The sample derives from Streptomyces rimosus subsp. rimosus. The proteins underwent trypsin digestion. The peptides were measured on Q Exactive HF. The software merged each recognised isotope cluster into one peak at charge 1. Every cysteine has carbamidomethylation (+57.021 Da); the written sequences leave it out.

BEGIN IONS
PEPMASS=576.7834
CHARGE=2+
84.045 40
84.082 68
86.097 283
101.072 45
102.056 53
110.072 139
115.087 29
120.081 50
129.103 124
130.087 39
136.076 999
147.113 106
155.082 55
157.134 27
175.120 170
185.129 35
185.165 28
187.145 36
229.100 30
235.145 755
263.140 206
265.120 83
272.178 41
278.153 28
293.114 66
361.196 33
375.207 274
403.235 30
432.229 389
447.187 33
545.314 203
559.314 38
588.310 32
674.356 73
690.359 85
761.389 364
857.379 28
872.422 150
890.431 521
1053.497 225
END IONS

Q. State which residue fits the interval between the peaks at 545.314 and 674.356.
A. Measured gap 129.042 versus residue mass 129.043: a match to glutamate (E).

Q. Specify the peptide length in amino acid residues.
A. Number of residues: 10.

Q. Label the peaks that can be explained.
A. 84.045 [immonium E-H2O]; 84.082 [immonium K-NH3]; 86.097 [immonium L/I]; 102.056 [immonium E]; 129.103 [y1-H2O]; 130.087 [y1-NH3]; 136.076 [immonium Y]; 147.113 [y1]; 155.082 [internal-GP]; 229.100 [internal-PM]; 235.145 [a2]; 263.140 [b2]; 265.120 [internal-YE-CO]; 278.153 [y2]; 293.114 [internal-YE]; 375.207 [y3]; 432.229 [y4]; 545.314 [y5]; 674.356 [y6]; 761.389 [y7]; 872.422 [y8-H2O]; 890.431 [y8]; 1053.497 [y9]

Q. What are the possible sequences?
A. VYESELGPMK - 0.99